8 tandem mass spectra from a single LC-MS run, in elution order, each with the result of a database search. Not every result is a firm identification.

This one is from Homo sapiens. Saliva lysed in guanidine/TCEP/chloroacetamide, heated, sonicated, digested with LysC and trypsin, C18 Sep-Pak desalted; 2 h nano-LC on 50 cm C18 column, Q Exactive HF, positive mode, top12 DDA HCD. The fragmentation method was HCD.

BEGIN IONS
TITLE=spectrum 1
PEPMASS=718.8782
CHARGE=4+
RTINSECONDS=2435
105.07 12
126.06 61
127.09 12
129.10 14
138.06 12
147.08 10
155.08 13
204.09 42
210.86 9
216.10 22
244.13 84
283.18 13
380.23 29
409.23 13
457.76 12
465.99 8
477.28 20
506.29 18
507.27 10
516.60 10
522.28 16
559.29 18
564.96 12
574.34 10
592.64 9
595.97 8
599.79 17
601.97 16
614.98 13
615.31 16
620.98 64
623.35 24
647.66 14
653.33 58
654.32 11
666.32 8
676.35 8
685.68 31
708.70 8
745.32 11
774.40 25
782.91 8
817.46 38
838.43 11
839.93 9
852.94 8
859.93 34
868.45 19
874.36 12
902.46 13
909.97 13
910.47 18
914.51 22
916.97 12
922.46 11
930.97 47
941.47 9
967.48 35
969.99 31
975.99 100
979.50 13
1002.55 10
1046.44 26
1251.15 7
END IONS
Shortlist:
1. PPRGRPQGPPQQGGHQQGPPPPPPGKPQ as its M+1 isotope [highly likely, 90%]
Precursor neutral mass: 2871.484 Da (M+1 peak) | Stretches of unproven order: P1-H15, P23-K26
Interpreted peaks: internal-GP-28 at 127.09, y_1 at 147.08, internal-GP at 155.08, y_2 at 244.13, internal-PGK at 283.18, internal-PPGK at 380.23, y_8^2 at 409.23, y_9^2 at 457.76, internal-PPPGK at 477.28, y_10^2 at 506.29, b_15^3 at 516.60, b_16^3 at 559.29, internal-PPPPGK at 574.34, b_17^3 at 601.97, b_18^3 at 620.98, y_6 at 623.35, b_19^3 at 653.33, b_20^3 at 685.68, b_15^2 at 774.40, y_8 at 817.46, b_16^2 at 838.43, b_17^2 at 902.46, y_9 at 914.51, b_18-17^2 at 922.46, b_18^2 at 930.97, b_19^2 at 979.50

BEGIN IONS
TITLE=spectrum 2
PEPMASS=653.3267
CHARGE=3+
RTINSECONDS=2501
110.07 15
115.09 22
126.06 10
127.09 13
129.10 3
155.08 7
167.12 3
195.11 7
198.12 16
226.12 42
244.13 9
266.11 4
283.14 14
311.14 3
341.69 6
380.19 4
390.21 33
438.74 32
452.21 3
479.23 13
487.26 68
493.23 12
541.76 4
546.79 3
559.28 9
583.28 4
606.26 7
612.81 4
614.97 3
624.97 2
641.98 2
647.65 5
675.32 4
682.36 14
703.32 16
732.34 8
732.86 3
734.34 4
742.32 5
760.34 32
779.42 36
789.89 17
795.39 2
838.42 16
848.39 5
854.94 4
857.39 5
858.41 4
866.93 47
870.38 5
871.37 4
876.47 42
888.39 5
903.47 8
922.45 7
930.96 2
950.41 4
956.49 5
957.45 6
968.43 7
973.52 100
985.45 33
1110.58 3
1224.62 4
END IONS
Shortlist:
1. PQGPPQQ(deam)GGHPPPPQGRPQ [about even, 55%]
2. PQGPPQ(deam)QGGHPPPPQGRPQ [about even, 45%]
Precursor neutral mass: 1956.958 Da
Interpreted peaks (best match): imm H at 110.07, internal-GP-28 at 127.09, internal-GP at 155.08, internal-PP-28 at 167.12, internal-PP at 195.11, a_2 at 198.12, b_2 at 226.12, y_2 at 244.13, b_3-17 at 266.11, b_3 at 283.14, y_6^2 at 341.69, b_4 at 380.19, y_7^2 at 390.21, y_8^2 at 438.74, internal-PPQQ(deam) at 452.21, y_9^2 at 487.26, b_10^2 at 493.23, b_11^2 at 541.76, y_16^3 at 559.28, internal-PQQ(deam)GGH at 606.26, y_12^2 at 612.81, p-17^3 at 647.65, y_6 at 682.36, y_14-17^2 at 732.86, b_7 at 734.34, y_7 at 779.42, y_15^2 at 789.89, y_16^2 at 838.42, b_9 at 848.39, y_17-17^2 at 858.41, y_17^2 at 866.93, y_8 at 876.47, y_18-17^2 at 922.45, y_18^2 at 930.96, y_9-17 at 956.49, a_10 at 957.45, b_10-17 at 968.43, y_9 at 973.52, b_10 at 985.45, y_10 at 1110.58, y_12 at 1224.62

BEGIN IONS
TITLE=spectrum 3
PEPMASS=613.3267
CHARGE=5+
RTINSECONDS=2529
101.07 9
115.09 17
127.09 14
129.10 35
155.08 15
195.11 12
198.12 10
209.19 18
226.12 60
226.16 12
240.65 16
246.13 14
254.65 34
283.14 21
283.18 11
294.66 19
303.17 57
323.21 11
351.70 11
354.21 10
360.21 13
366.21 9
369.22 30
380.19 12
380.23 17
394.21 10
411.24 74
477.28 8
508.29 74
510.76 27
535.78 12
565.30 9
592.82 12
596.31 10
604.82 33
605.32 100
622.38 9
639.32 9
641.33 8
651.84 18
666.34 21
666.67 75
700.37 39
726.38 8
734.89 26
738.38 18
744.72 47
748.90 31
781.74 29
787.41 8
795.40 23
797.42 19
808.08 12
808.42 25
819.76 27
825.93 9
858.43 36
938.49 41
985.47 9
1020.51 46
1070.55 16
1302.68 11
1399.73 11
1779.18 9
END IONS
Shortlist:
1. KPQGPPPQGGNKPQGPPPPGKPQGPPPQGDK as its M+1 isotope [highly likely, 90%]
Precursor neutral mass: 3061.597 Da (M+1 peak) | Stretches of unproven order: K1-P2, G9-K12, P13-Q14, P19-K21, P22-Q23, P26-K31
Interpreted peaks: imm Q at 101.07, internal-GP-28 at 127.09, y_1-18 at 129.10, internal-GP at 155.08, internal-PP at 195.11, internal-PQ-28 at 198.12, internal-PQ at 226.12, b_2 at 226.16, b_5-17^2 at 246.13, b_5^2 at 254.65, internal-PQG at 283.14, internal-PGK at 283.18, b_6-17^2 at 294.66, b_6^2 at 303.17, b_7^2 at 351.70, b_3 at 354.21, internal-PQGP at 380.19, internal-PPGK at 380.23, b_4-17 at 394.21, b_4 at 411.24, internal-PPPGK at 477.28, b_5 at 508.29, y_10^2 at 510.76, y_6 at 641.33, y_13^2 at 651.84, y_14^2 at 700.37, b_15-17^2 at 726.38, b_15^2 at 734.89, y_7 at 738.38, y_23^3 at 744.72, y_15^2 at 748.90, y_24^3 at 787.41, y_8 at 795.40, y_16^2 at 797.42, y_25^3 at 819.76, y_17^2 at 825.93, y_19^2 at 938.49, y_10 at 1020.51, y_13 at 1302.68, y_14 at 1399.73

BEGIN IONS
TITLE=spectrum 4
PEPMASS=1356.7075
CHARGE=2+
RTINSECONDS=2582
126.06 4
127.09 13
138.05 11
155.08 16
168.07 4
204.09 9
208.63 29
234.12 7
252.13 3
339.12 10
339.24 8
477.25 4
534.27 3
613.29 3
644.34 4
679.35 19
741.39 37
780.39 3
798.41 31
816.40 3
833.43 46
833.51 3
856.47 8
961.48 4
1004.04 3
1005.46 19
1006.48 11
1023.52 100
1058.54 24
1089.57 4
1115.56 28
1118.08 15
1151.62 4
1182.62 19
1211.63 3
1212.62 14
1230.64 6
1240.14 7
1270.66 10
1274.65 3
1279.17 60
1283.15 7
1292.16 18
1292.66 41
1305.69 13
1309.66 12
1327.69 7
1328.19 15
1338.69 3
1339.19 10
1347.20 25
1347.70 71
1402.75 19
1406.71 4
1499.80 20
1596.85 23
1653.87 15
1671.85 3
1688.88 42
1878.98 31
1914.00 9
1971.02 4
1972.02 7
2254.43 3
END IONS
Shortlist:
1. GPPPQGGNKPQGPPPPGKPQGPPAQGGSK as its M+1 isotope [highly likely, 90%]
Precursor neutral mass: 2711.400 Da (M+1 peak) | Stretches of unproven order: P4-Q5, G7-N8, P10-Q11, P16-G17, P19-Q20, P23-Q25, G26-S28
Interpreted peaks: a_2 at 127.09, b_2 at 155.08, b_3-18 at 234.12, b_3 at 252.13, b_5 at 477.25, b_6 at 534.27, y_7 at 644.34, y_8 at 741.39, y_9-18 at 780.39, y_9 at 798.41, b_9-17 at 816.40, b_9 at 833.43, y_21^2 at 1004.04, y_11 at 1023.52, b_11 at 1058.54, y_23^2 at 1089.57, b_12 at 1115.56, y_24^2 at 1118.08, y_12 at 1151.62, b_25^2 at 1182.62, b_13 at 1212.62, y_26^2 at 1230.64, y_27-17^2 at 1270.66, y_27^2 at 1279.17, b_28^2 at 1283.15, y_14 at 1305.69, b_14 at 1309.66, y_28^2 at 1327.69, y_28^2 isotope at 1328.19, p-18^2 at 1347.20, p-17^2 at 1347.70, y_15 at 1402.75, b_15 at 1406.71, y_16 at 1499.80, y_17 at 1596.85, y_18 at 1653.87, b_18-17 at 1671.85, b_18 at 1688.88, y_20 at 1878.98, b_20 at 1914.00, b_21 at 1971.02, b_21 isotope at 1972.02

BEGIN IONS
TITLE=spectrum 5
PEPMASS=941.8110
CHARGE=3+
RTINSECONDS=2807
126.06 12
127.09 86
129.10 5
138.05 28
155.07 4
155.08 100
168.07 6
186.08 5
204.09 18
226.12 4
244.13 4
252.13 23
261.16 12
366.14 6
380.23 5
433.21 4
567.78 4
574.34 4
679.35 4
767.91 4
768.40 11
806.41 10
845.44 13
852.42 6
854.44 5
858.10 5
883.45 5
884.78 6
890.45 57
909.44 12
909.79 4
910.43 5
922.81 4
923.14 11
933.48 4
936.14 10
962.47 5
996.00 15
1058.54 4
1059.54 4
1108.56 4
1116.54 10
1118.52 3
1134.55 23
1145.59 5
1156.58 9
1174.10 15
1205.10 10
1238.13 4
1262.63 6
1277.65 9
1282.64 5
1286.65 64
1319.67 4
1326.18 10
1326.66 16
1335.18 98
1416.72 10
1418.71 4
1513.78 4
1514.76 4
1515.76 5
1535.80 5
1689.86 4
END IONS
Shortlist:
1. GPPPQGGNKPQ(deam)GPPPPGKPQGPPPQGDNK [highly likely, 90%]
2. GPPPQGGN(deam)KPQGPPPPGKPQGPPPQGDNK [less likely, 10%]
Precursor neutral mass: 2822.411 Da | Stretches of unproven order: G7-K9, P10-G12, G17-K18, P19-Q20, P22-Q25, G26-D27, N28-K29
Interpreted peaks (best match): a_2 at 127.09, y_1-18 at 129.10, b_2 at 155.08, internal-PQ at 226.12, y_2-17 at 244.13, b_3 at 252.13, y_2 at 261.16, internal-PPGK at 380.23, y_4 at 433.21, y_11^2 at 567.78, internal-PPPPGK at 574.34, b_18^2 at 845.44, y_8 at 852.42, y_17^2 at 854.44, y_26^3 at 858.10, y_27^3 at 890.45, y_9 at 909.44, y_28^3 at 922.81, y_28^3 isotope at 923.14, p-17^3 at 936.14, y_20^2 at 996.00, y_22-17^2 at 1108.56, b_12 at 1116.54, y_11 at 1134.55, y_23^2 at 1145.59, y_24^2 at 1174.10, y_25^2 at 1238.13, y_26-18^2 at 1277.65, y_26^2 at 1286.65, y_13 at 1319.67, y_27-18^2 at 1326.18, y_27-17^2 at 1326.66, y_27^2 at 1335.18, y_14 at 1416.72, y_15 at 1513.78, b_18 at 1689.86

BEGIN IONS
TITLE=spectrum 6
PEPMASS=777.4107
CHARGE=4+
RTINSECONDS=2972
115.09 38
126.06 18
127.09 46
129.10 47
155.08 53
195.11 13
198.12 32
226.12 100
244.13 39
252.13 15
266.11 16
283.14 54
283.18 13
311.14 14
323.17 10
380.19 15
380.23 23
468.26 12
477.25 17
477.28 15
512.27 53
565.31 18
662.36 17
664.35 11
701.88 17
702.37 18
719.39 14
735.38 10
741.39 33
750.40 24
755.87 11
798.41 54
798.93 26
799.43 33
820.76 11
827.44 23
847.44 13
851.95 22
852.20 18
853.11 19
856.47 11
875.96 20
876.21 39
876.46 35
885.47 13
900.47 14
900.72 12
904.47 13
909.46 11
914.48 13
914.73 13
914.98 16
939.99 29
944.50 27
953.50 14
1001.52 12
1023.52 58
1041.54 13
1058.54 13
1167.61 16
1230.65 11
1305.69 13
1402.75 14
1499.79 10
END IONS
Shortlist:
1. (ac)-KPQGPPPQGGNKPQGPPPPGKPQGPPAQGGSK [about even, 50%]
2. KPQGPPPQGGNK(ac)PQGPPPPGKPQGPPAQGGSK [less likely, 35%]
Precursor neutral mass: 3105.614 Da
Interpreted peaks (best match): y_1-18 at 129.10, internal-GPP at 252.13, internal-PQG at 283.14, internal-PGK at 283.18, internal-PPQ at 323.17, internal-PQGP at 380.19, internal-PPGK at 380.23, y_15^3 at 468.26, internal-PQGPP at 477.25, internal-PPPGK at 477.28, y_11^2 at 512.27, internal-PGKPQG at 565.31, y_15^2 at 701.88, y_15^2 isotope at 702.37, y_8 at 741.39, y_16^2 at 750.40, y_9 at 798.41, y_17^2 at 798.93, y_17^2 isotope at 799.43, y_26^3 at 820.76, y_18^2 at 827.44, y_27^3 at 853.11, y_28^3 at 885.47, y_29^3 at 904.47, y_20^2 at 939.99, y_11 at 1023.52, y_26^2 at 1230.65, y_14 at 1305.69, y_15 at 1402.75, y_16 at 1499.79

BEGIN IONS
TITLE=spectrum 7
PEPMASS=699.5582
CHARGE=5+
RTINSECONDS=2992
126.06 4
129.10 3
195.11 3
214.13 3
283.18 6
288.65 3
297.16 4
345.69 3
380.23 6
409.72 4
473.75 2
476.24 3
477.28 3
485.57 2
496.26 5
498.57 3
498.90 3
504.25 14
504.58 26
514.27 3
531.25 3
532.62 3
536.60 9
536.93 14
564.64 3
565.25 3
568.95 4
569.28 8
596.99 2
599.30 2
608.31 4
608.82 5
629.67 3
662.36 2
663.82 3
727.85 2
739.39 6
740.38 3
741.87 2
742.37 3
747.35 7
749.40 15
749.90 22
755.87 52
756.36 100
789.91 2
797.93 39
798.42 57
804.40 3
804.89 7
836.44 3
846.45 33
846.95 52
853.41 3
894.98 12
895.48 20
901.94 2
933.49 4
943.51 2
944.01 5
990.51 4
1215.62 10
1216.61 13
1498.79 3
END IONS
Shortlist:
1. GRPQGPPQQGGHQ(deam)QGPPPPPPGKPQGPPPQGGRPQ [highly likely, 90%]
2. GRPQGPPQQGGHQQ(deam)GPPPPPPGKPQGPPPQGGRPQ [less likely, 5%]
Precursor neutral mass: 3492.755 Da | Stretches of unproven order: G1-R2, P3-G5, G10-H12, P21-K23, P24-Q25, P29-Q30, G31-Q35
Interpreted peaks (best match): internal-PP at 195.11, b_2 at 214.13, internal-PGK at 283.18, b_6-17^2 at 288.65, b_6^2 at 297.16, b_7^2 at 345.69, internal-PPGK at 380.23, b_8^2 at 409.72, b_9^2 at 473.75, internal-PPPGK at 477.28, b_14^3 at 485.57, b_5 at 496.26, b_15^3 at 504.58, y_5 at 514.27, b_16^3 at 536.93, y_17^3 at 564.64, b_17^3 at 569.28, y_18^3 at 596.99, b_12^2 at 599.30, y_12^2 at 608.31, y_12^2 isotope at 608.82, b_13^2 at 663.82, b_14^2 at 727.85, y_7 at 739.39, b_15-18^2 at 747.35, y_15^2 at 749.40, y_15^2 isotope at 749.90, b_15^2 at 756.36, y_16^2 at 797.93, y_16^2 isotope at 798.42, b_16^2 at 804.89, y_8 at 836.44, y_17^2 at 846.45, y_17^2 isotope at 846.95, b_17^2 at 853.41, y_18^2 at 894.98, y_18^2 isotope at 895.48, b_18^2 at 901.94, y_9 at 933.49, y_19^2 at 943.51, y_10 at 990.51, y_12 at 1215.62

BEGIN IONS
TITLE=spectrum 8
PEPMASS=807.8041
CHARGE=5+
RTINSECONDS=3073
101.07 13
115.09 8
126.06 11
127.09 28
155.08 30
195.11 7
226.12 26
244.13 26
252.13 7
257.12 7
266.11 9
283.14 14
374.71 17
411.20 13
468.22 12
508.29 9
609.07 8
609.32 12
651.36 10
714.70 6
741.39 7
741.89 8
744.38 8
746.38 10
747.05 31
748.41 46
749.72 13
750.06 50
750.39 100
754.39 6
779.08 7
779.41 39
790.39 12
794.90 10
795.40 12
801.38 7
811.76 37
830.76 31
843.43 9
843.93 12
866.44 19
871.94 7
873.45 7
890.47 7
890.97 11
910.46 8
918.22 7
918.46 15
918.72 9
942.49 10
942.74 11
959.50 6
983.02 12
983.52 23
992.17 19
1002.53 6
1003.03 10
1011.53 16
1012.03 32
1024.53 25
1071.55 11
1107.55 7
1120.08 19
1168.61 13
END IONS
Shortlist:
1. GPQQGPPQQGGQQQQGPPPPQGKPQGPPQQGGHPPPPQGR as its M+1 isotope [more likely than not, 80%]
Precursor neutral mass: 4033.984 Da (M+1 peak)
Interpreted peaks: imm Q at 101.07, a_2 at 127.09, b_2 at 155.08, internal-GPP at 252.13, b_3-17 at 266.11, b_3 at 283.14, y_7^2 at 374.71, b_4 at 411.20, b_5 at 468.22, internal-PPQGK at 508.29, y_6 at 651.36, y_21^3 at 714.70, y_22^3 at 747.05, y_7 at 748.41, y_23^3 at 779.41, b_8 at 790.39, y_24^3 at 811.76, y_25^3 at 830.76, y_17^2 at 866.44, y_26^3 at 873.45, y_9 at 942.49, y_21^2 at 1071.55, y_22^2 at 1120.08, y_23^2 at 1168.61